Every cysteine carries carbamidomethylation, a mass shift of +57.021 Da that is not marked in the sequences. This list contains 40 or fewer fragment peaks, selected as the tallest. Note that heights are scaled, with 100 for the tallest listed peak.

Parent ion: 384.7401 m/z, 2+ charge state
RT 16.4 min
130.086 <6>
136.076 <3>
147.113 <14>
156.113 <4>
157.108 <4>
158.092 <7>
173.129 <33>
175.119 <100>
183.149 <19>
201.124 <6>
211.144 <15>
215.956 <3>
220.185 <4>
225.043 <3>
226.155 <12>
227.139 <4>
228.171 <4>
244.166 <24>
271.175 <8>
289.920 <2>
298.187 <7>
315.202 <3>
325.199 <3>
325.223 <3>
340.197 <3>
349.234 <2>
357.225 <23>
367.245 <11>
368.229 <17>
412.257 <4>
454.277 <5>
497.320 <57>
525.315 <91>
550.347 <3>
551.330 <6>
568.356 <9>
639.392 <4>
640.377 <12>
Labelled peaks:
147.113	y1 +K
244.166	y2 +P
315.202	y3 +A
412.257	y4 +P
357.225	b3 +RSL
454.277	b4 +P
525.315	b5 +A
130.086	y1-NH3
226.155	y2-H2O
227.139	y2-NH3
340.197	b3-NH3
497.320	a5
Likeliest peptide: RSLPAPK, probability 98%
Modified residues: none; Monoisotopic mass: 767.4654 Da; Error: +0.4 ppm; Share of listed intensity explained: 46%; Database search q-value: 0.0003

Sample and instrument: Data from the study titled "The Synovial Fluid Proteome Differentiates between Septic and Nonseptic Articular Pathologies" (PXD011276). Sample source (organism): Equus caballus. Experimental condition: material: synovial fluid; health: healthy; collection: post mortem, abattoir; extract: ProteoMiner low-abundance protein enrichment, on-bead tryptic digest. The protease used was trypsin. Measurements were performed with Q Exactive as the instrument.